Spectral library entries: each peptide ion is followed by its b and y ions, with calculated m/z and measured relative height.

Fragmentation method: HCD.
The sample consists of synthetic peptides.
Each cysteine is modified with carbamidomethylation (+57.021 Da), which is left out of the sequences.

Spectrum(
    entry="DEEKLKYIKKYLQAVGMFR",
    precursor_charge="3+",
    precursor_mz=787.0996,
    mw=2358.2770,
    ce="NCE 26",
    ions={
    175.119: (492, "y1"),
    245.077: (199, "b2"),
    510.249: (467, "y4"),
    606.832: (465, "y10²⁺"),
    609.318: (310, "y5"),
    615.298: (235, "b5"),
    638.369: (616, "b10²⁺"),
    670.879: (206, "y11²⁺"),
    680.355: (495, "y6"),
    719.901: (501, "b11²⁺"),
    776.443: (999, "b12²⁺"),
    808.413: (592, "y7"),
    808.953: (433, "y13²⁺"),
    840.472: (458, "b13²⁺"),
    873.000: (387, "y14²⁺"),
    875.991: (289, "b14²⁺"),
    921.497: (364, "y8"),
    925.525: (243, "b15²⁺"),
    929.542: (351, "y15²⁺"),
    1019.541: (203, "b8"),
    1019.556: (203, "b17²⁺"),
    1084.561: (377, "y9"),
    1147.636: (139, "b9")
}
)

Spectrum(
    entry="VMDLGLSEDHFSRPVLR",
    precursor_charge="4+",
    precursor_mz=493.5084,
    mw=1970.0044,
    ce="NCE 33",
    ions={
    175.119: (106, "y1"),
    231.116: (60, "b2"),
    288.203: (15, "y2"),
    337.866: (7, "y8³⁺"),
    346.143: (67, "b3"),
    364.232: (13, "y6²⁺"),
    376.209: (6, "y9³⁺"),
    419.223: (4, "y10³⁺"),
    437.767: (36, "y7²⁺"),
    448.234: (66, "y11³⁺"),
    484.324: (58, "y4"),
    485.928: (32, "y12³⁺"),
    504.935: (58, "y13³⁺"),
    506.296: (487, "y8²⁺"),
    542.630: (26, "y14³⁺"),
    563.809: (137, "y9²⁺"),
    580.972: (6, "y15³⁺"),
    628.331: (157, "y10²⁺"),
    629.333: (24, "b6"),
    671.847: (842, "y11²⁺"),
    728.389: (179, "y12²⁺"),
    756.900: (999, "y13²⁺"),
    813.442: (115, "y14²⁺"),
    870.955: (97, "y15²⁺")
}
)

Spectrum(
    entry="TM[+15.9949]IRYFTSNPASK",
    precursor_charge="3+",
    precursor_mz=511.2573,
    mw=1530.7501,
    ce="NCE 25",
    ions={
    147.113: (55, "y1"),
    201.621: (37, "y4²⁺"),
    234.145: (65, "y2"),
    249.090: (183, "b2"),
    258.642: (8, "y5²⁺"),
    259.641: (35, "b4²⁺"),
    302.158: (13, "y6²⁺"),
    305.182: (9, "y3"),
    341.173: (14, "b5²⁺"),
    352.682: (34, "y7²⁺"),
    362.174: (14, "b3"),
    402.235: (288, "y4"),
    414.707: (93, "b6²⁺"),
    465.231: (117, "b7²⁺"),
    508.747: (30, "b8²⁺"),
    516.278: (118, "y5"),
    518.276: (44, "b4"),
    565.769: (64, "b9²⁺"),
    585.799: (122, "y10²⁺"),
    603.310: (308, "y6"),
    642.341: (999, "y11²⁺"),
    681.339: (82, "b5"),
    704.357: (318, "y7"),
    715.858: (290, "y12²⁺"),
    828.407: (122, "b6"),
    929.455: (36, "b7"),
    1016.487: (50, "b8"),
    1130.530: (40, "b9")
}
)

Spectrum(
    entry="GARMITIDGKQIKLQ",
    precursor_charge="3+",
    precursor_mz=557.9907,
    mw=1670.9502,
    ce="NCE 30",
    ions={
    129.066: (51, "b2"),
    147.076: (999, "y1"),
    260.160: (357, "y2"),
    285.167: (39, "b3"),
    315.673: (93, "b6²⁺"),
    379.250: (125, "y6²⁺"),
    388.255: (248, "y3"),
    407.761: (817, "y7²⁺"),
    416.207: (73, "b4"),
    465.274: (510, "y8²⁺"),
    501.340: (225, "y4"),
    521.816: (68, "y9²⁺"),
    529.292: (246, "b5"),
    586.316: (271, "b11²⁺"),
    629.398: (334, "y5"),
    630.339: (590, "b6"),
    642.858: (141, "b12²⁺"),
    706.906: (255, "b13²⁺"),
    743.423: (377, "b7"),
    763.448: (373, "b14²⁺"),
    858.450: (752, "b8"),
    915.472: (195, "b9"),
    929.541: (300, "y8")
}
)

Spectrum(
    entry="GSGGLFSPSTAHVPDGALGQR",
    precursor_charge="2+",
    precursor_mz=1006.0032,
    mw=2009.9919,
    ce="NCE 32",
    ions={
    175.119: (71, "y1"),
    202.082: (9, "b3"),
    259.104: (67, "b4"),
    303.178: (13, "y2"),
    360.199: (61, "y3"),
    372.188: (63, "b5"),
    473.283: (23, "y4"),
    519.256: (29, "b6"),
    525.278: (13, "y10²⁺"),
    544.320: (11, "y5"),
    601.342: (531, "y6"),
    606.288: (41, "b7"),
    611.320: (18, "y12²⁺"),
    648.323: (8, "b14²⁺"),
    654.836: (10, "y13²⁺"),
    703.363: (180, "y14²⁺"),
    716.369: (35, "y7"),
    746.879: (160, "y15²⁺"),
    790.373: (10, "b9"),
    813.421: (999, "y8"),
    820.413: (75, "y16²⁺"),
    876.955: (20, "y17²⁺"),
    891.421: (12, "b10"),
    905.466: (22, "y18²⁺"),
    912.490: (212, "y9"),
    933.977: (25, "y19²⁺"),
    962.458: (25, "b11"),
    977.492: (11, "y20²⁺"),
    1049.549: (200, "y10"),
    1099.517: (155, "b12"),
    1120.586: (109, "y11"),
    1198.585: (199, "b13"),
    1221.633: (45, "y12"),
    1308.666: (58, "y13"),
    1405.718: (360, "y14"),
    1410.665: (46, "b15"),
    1492.750: (111, "y15"),
    1538.723: (9, "b17"),
    1639.819: (56, "y16"),
    1836.887: (8, "b20")
}
)

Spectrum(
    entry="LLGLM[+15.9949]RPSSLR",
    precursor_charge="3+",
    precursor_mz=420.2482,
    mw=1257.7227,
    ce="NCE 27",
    ions={
    175.119: (23, "y1"),
    227.175: (59, "b2"),
    284.197: (9, "b3"),
    288.203: (7, "y2"),
    358.214: (7, "y6²⁺"),
    375.235: (2, "y3"),
    431.732: (32, "y7²⁺"),
    462.267: (1, "y4"),
    488.274: (30, "y8²⁺"),
    516.785: (999, "y9²⁺"),
    559.320: (25, "y5"),
    573.327: (315, "y10²⁺"),
    971.534: (2, "b9")
}
)

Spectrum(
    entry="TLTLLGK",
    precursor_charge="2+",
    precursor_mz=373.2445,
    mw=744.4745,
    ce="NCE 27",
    ions={
    147.113: (77, "y1"),
    204.134: (234, "y2"),
    215.139: (381, "b2"),
    316.187: (22, "b3"),
    317.218: (290, "y3"),
    322.721: (19, "y6²⁺"),
    430.302: (115, "y4"),
    531.350: (999, "y5"),
    644.434: (94, "y6")
}
)

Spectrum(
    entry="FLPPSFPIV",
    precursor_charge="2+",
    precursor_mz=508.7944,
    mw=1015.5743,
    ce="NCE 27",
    ions={
    118.086: (445, "y1"),
    231.170: (72, "y2"),
    261.160: (406, "b2"),
    328.223: (167, "y3"),
    659.376: (50, "y6"),
    689.366: (999, "b6"),
    756.429: (869, "y7"),
    786.419: (208, "b7"),
    899.503: (188, "b8")
}
)